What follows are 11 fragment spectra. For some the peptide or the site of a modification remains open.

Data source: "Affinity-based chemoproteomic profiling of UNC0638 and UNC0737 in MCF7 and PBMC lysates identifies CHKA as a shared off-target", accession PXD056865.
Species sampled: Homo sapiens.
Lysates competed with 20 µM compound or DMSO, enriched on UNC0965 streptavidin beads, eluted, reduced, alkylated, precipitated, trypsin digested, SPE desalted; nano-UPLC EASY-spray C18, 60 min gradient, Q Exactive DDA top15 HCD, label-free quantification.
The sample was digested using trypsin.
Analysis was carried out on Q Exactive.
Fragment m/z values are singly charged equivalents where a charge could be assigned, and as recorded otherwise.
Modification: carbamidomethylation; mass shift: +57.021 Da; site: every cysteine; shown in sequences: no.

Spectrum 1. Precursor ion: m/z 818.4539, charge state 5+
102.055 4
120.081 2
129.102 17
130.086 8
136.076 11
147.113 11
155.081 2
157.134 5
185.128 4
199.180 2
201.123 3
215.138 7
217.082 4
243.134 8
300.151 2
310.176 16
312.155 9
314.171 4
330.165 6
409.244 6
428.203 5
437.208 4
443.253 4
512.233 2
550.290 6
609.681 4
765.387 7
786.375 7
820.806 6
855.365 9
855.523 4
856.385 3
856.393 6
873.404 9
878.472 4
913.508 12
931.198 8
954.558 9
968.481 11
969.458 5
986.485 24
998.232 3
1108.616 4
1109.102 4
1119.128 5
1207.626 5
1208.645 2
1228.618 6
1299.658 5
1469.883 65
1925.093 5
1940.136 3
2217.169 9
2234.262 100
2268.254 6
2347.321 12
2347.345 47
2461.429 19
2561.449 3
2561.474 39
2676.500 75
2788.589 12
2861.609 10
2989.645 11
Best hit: [Carbamyl]-KEGNASGVSLLEALDTILPPTRPTDKPLRLPLQDVYK - very low, 30% or other - moderate, 70%
Interpreted peaks:
147.113 y1
310.176 y2
409.244 y3
1469.883 y12
2234.262 y19
2347.345 y20
2561.474 y22
2676.500 y23
2989.645 y26
786.375 b8
873.404 b9
437.208 b9++
986.485 b10
550.290 b11++
1228.618 b12
1299.658 b13
1108.616 b31+++
129.102 y1-H2O
130.086 y1-NH3
856.385 b9-NH3
428.203 b9-H2O++
968.481 b10-H2O
969.458 b10-NH3
157.134 internal AL-CO
185.128 internal AL
201.123 internal SL
215.138 internal TI
217.082 internal DT
243.134 internal LE
312.155 internal LDT-H2O
314.171 internal LEA
330.165 internal LDT
443.253 internal SLLE
102.055 immonium E
136.076 immonium Y

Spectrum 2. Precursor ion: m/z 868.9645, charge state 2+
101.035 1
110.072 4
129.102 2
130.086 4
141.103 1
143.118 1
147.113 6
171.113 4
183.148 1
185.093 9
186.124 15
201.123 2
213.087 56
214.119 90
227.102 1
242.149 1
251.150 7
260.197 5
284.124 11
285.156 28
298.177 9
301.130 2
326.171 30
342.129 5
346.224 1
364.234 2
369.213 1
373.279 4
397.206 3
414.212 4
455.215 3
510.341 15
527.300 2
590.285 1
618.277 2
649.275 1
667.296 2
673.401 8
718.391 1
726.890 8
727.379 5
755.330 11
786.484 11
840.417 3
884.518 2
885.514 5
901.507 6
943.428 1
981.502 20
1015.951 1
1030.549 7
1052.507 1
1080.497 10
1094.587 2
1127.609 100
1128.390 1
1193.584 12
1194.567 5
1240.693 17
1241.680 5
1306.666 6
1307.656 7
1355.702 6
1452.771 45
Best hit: [Carbamyl]-GLAPDLPEDLYHLIK - high, 90%
Calculated monoisotopic mass: 1735.9145 Da | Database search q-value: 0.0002
Interpreted peaks:
147.113 y1
260.197 y2
373.279 y3
510.341 y4
673.401 y5
786.484 y6
901.507 y7
1030.549 y8
1127.609 y9
1240.693 y10
1355.702 y11
1452.771 y12
726.890 y12++
101.035 b1
214.119 b2
285.156 b3
129.102 y1-H2O
130.086 y1-NH3
186.124 a2
185.093 internal PD-CO
213.087 internal PD
227.102 internal PE
251.150 internal HL
284.124 internal APD
301.130 internal YH
326.171 internal PDL
342.129 internal PED
364.234 internal HLI
397.206 internal LAPD
414.212 internal LYH
455.215 internal DLPE
527.300 internal LYHL
618.277 internal PEDLY
667.296 internal PDLPED
110.072 immonium H

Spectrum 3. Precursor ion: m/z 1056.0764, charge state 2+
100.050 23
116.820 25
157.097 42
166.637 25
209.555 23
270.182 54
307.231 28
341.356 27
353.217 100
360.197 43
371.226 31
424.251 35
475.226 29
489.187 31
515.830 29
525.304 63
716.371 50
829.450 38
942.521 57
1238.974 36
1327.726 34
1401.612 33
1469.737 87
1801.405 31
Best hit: [Carbamyl]-ILTATVDNANILLQIDNAR - low, 40% or other - low, 60%
Interpreted peaks:
360.197 y3
475.226 y4
716.371 y6
829.450 y7
942.521 y8
157.097 b1
270.182 b2
371.226 b3
353.217 b3-H2O
424.251 b4-H2O
525.304 b5-H2O

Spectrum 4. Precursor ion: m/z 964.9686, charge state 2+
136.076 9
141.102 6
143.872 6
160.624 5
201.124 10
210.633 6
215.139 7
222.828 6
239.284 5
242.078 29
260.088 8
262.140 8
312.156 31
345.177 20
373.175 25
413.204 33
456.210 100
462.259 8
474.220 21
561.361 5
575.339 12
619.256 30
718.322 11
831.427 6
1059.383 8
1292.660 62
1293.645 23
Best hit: [Carbamyl]-TDITYPAGFMDVISIDK - low, 40% or other - low, 60%
Interpreted peaks:
262.140 y2
462.259 y4
575.339 y5
1292.660 y12
260.088 b2
373.175 b3
474.220 b4
242.078 b2-H2O
456.210 b4-H2O
345.177 a3
201.124 internal IS
215.139 internal IT
619.256 internal PAGFMD
136.076 immonium Y

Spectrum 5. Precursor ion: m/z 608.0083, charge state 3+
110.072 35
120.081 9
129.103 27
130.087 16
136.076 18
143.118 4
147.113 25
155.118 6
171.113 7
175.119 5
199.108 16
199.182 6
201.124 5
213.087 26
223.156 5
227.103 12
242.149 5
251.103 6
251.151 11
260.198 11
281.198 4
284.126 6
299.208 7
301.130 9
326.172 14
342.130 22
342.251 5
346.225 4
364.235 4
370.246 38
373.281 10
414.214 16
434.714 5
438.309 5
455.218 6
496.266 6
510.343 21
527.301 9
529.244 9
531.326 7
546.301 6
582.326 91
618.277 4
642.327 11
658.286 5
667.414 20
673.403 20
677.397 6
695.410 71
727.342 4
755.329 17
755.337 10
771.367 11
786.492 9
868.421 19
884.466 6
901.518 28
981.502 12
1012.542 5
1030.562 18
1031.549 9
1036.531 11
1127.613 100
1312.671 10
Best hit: KGLAPDLPEDLYHLIK - very high, 99%
Calculated monoisotopic mass: 1821.0036 Da | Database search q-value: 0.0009
Interpreted peaks:
147.113 y1
260.198 y2
373.281 y3
510.343 y4
673.403 y5
786.492 y6
901.518 y7
1030.562 y8
1127.613 y9
546.301 y14+++
299.208 b3
370.246 b4
582.326 b6
695.410 b7
1036.531 b10
1312.671 b12
129.103 y1-H2O
130.087 y1-NH3
1012.542 y8-H2O
281.198 b3-H2O
677.397 b7-H2O
342.251 a4
667.414 a7
143.118 internal GL-CO
171.113 internal GL
199.108 internal PE-CO
213.087 internal PD
223.156 internal HL-CO
227.103 internal PE
242.149 internal GLA
251.151 internal HL
284.126 internal APD
301.130 internal YH
326.172 internal PDL
342.130 internal PED
364.235 internal HLI
414.214 internal LYH
455.218 internal DLPE
527.301 internal LYHL
529.244 internal DLYH
618.277 internal PEDLY
755.337 internal PEDLYH
110.072 immonium H
136.076 immonium Y

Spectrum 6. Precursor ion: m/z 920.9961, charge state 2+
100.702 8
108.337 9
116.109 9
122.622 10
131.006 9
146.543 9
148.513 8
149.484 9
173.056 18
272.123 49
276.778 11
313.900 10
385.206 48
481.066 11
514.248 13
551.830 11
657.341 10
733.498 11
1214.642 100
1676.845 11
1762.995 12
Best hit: [Carbamyl]-EVIELPLTNPELFQR - low, 40% or other - low, 60%
Interpreted peaks:
1214.642 y10
173.056 b1
272.123 b2
385.206 b3
514.248 b4

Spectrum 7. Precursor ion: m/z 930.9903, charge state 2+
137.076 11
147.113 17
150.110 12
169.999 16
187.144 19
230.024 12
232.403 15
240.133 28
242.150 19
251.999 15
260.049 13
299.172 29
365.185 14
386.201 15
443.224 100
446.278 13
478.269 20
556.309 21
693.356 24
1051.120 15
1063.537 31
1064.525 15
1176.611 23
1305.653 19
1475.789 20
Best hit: [Carbamyl]-TLQGLEIELQSQLSMK - moderate, 75% or [Carbamyl]-TIQGLEIELQSQLSMK - very low, 15%
Interpreted peaks (best match):
147.113 y1
365.185 y3
478.269 y4
693.356 y6
1063.537 y9
1176.611 y10
1305.653 y11
1475.789 y13
386.201 b3
443.224 b4
556.309 b5
240.133 b2-H2O
242.150 internal LQ
299.172 internal LQG

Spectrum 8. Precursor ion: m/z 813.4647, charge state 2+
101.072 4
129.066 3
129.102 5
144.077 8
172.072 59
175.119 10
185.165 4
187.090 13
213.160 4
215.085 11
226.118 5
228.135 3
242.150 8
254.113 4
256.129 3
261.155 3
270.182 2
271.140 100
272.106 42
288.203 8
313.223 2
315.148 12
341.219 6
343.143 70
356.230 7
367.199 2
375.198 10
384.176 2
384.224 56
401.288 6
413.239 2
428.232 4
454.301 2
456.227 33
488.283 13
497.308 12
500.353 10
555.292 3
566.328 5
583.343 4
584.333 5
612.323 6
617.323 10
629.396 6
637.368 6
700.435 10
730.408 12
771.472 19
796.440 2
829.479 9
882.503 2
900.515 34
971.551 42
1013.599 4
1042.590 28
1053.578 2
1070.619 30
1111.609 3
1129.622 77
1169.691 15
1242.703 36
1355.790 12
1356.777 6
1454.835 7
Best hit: [Carbamyl]-QVLLSAAEAAEVILR - high, 90%
Calculated monoisotopic mass: 1624.9148 Da | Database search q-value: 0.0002
Interpreted peaks:
175.119 y1
288.203 y2
401.288 y3
500.353 y4
629.396 y5
700.435 y6
771.472 y7
900.515 y8
971.551 y9
1042.590 y10
1129.622 y11
1242.703 y12
1355.790 y13
172.072 b1
271.140 b2
384.224 b3
497.308 b4
882.503 y8-H2O
1111.609 y11-H2O
254.113 b2-NH3
367.199 b3-NH3
566.328 b5-H2O
637.368 b6-H2O
144.077 a1
356.230 a3
185.165 internal VL-CO
213.160 internal VL
413.239 internal AEVI
101.072 immonium Q

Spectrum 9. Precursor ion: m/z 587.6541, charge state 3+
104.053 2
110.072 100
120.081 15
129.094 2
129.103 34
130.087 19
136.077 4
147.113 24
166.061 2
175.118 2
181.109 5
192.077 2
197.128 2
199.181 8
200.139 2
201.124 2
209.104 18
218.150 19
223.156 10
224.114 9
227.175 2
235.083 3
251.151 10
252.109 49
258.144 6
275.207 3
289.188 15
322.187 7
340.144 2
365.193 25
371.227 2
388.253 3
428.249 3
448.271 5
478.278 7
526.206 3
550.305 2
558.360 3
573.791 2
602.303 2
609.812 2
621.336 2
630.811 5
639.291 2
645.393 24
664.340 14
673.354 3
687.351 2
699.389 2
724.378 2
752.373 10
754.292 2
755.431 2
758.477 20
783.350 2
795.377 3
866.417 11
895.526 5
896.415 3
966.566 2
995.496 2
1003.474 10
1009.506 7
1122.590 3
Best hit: [Carbamyl]-AHLLADMAHISGLVAAK - high, 85% or other - very low, 15%
Calculated monoisotopic mass: 1759.9403 Da | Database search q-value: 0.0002
Interpreted peaks:
147.113 y1
218.150 y2
289.188 y3
388.253 y4
558.360 y6
645.393 y7
758.477 y8
895.526 y9
448.271 y9++
966.566 y10
755.431 y15++
252.109 b2
365.193 b3
478.278 b4
664.340 b6
795.377 b7
866.417 b8
1003.474 b9
602.303 b11++
630.811 b12++
687.351 b13++
129.103 y1-H2O
130.087 y1-NH3
200.139 y2-H2O
201.124 y2-NH3
371.227 y4-NH3
224.114 a2
181.109 internal AH-CO
199.181 internal LL-CO
209.104 internal AH
223.156 internal HL-CO
227.175 internal LL
251.151 internal HL
258.144 internal ISG
322.187 internal AHI
340.144 internal MAH
104.053 immonium M
110.072 immonium H

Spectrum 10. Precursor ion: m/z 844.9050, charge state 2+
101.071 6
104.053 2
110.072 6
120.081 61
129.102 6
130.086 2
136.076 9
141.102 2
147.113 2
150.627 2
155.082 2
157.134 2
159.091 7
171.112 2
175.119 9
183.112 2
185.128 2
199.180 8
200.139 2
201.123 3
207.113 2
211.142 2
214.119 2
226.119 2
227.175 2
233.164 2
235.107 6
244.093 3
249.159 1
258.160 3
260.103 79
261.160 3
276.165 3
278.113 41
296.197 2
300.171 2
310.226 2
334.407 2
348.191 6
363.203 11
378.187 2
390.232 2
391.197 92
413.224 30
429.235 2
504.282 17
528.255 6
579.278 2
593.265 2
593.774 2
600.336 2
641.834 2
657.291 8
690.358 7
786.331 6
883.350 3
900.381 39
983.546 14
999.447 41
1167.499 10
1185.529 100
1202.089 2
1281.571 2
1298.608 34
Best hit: [Carbamyl]-SFLIWVNEEDHTR - high, 90%
Calculated monoisotopic mass: 1687.7954 Da | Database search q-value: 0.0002
Interpreted peaks:
175.119 y1
276.165 y2
413.224 y3
528.255 y4
657.291 y5
786.331 y6
900.381 y7
999.447 y8
1185.529 y9
593.265 y9++
1298.608 y10
278.113 b2
391.197 b3
504.282 b4
690.358 b5
883.350 y7-NH3
1281.571 y10-NH3
260.103 b2-H2O
363.203 a3
199.180 internal LI-CO
214.119 internal VN
227.175 internal LI
233.164 internal FL-CO
244.093 internal NE
261.160 internal FL
300.171 internal IW
110.072 immonium H
120.081 immonium F
159.091 immonium W

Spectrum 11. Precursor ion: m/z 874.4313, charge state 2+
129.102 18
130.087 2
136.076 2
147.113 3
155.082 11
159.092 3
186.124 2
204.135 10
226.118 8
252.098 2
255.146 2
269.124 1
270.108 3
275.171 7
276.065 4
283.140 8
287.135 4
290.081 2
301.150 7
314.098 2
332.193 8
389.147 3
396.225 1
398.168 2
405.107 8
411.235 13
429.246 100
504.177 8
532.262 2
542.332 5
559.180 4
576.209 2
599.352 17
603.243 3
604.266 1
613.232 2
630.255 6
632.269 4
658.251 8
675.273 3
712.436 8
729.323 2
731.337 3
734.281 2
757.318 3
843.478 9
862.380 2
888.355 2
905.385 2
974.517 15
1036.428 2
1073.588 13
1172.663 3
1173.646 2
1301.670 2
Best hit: [Carbamyl]-KDCEVVMMIGLPGAGK - high, 90%
Calculated monoisotopic mass: 1746.8467 Da | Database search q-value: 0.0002
Interpreted peaks:
147.113 y1
204.135 y2
275.171 y3
332.193 y4
429.246 y5
542.332 y6
599.352 y7
712.436 y8
843.478 y9
974.517 y10
1073.588 y11
1172.663 y12
287.135 b2
576.209 b4
675.273 b5
905.385 b7
1036.428 b8
129.102 y1-H2O
130.087 y1-NH3
186.124 y2-H2O
269.124 b2-H2O
270.108 b2-NH3
559.180 b4-NH3
658.251 b5-NH3
757.318 b6-NH3
888.355 b7-NH3
155.082 internal PG
226.118 internal PGA
276.065 internal DC
283.140 internal PGAG
290.081 internal CE
389.147 internal CEV
405.107 internal DCE
504.177 internal DCEV